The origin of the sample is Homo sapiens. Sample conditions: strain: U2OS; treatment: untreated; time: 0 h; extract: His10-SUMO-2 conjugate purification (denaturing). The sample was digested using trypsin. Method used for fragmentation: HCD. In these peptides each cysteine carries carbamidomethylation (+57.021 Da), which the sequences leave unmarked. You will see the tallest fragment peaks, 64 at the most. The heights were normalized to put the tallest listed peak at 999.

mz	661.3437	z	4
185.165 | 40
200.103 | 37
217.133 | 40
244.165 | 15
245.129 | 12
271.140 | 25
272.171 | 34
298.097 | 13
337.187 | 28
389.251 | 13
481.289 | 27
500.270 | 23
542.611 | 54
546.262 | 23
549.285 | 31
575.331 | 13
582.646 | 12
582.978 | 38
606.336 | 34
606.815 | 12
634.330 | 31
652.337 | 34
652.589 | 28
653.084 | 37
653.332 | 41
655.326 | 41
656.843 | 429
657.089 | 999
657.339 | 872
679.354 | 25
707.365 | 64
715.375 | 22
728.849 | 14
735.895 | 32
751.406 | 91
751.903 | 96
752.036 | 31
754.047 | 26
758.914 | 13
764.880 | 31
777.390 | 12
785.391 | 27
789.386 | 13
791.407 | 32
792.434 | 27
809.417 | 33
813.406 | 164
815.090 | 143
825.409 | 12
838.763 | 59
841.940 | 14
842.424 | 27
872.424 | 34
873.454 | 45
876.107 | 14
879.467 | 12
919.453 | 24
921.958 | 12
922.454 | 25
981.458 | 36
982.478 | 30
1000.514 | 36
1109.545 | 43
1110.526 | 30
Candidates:
1. QAAIDRFSKPDSDRFVFLLCTR | 0.90
Calculated monoisotopic mass: 2641.3435 Da
Mass error: +0.8 ppm
Matched intensity: 72%
Bonds covered: 9 of 21
Precursor neutral mass: 2641.346 Da
Annotated peaks:
ion	m/z
precursor-NH3⁴⁺	657.089
precursor-NH3⁴⁺ 13C	657.339
precursor-H2O⁴⁺	656.843
y13²⁺	813.406
y20³⁺	815.090
y11²⁺	707.365
y21³⁺	838.763
y13³⁺	542.611
b2	200.103
b9-NH3	1000.514
b8-NH3	872.424
y9²⁺	606.336
y19³⁺	791.407
y4	549.285
y12²⁺	764.880
b17-NH3²⁺	982.478
b7-NH3	785.391
b3	271.140
b9-H2O²⁺	500.270
y17³⁺	715.375
b11-NH3²⁺	606.815